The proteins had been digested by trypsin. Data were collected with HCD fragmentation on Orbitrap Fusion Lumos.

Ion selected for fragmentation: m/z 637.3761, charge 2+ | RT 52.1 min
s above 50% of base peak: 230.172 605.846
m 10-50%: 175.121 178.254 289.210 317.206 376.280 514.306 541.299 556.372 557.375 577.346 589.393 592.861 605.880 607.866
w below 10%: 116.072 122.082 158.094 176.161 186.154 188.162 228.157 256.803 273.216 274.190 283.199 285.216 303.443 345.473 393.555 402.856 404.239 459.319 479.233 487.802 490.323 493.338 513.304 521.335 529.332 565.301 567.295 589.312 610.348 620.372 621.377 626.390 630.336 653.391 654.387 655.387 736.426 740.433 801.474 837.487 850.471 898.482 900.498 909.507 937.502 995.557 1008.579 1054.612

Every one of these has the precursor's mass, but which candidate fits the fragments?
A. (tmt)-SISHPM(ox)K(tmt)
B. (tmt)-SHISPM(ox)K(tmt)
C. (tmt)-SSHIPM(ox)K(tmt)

(tmt)-SSHIPM(ox)K(tmt), labeled C. Count of matched b and y ions: 5 for A, 5 for B and 7 for C.

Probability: 0.85
Next best: (tmt)-SSHIP(ox)MK(tmt), 0.10
Annotation under the best match: 376.280 (y1 +K(tmt)), 620.372 (y3 +PM(ox)), 317.206 (b1 +(tmt)-S), 404.239 (b2 +S), 541.299 (b3 +H), 654.387 (b4 +I), 898.482 (b6 +PM(ox)), 459.319 (y2-CH4SO), 556.372 (y3-CH4SO), 289.210 (a1), 513.304 (a3), 626.390 (a4), 230.172 (tag ion)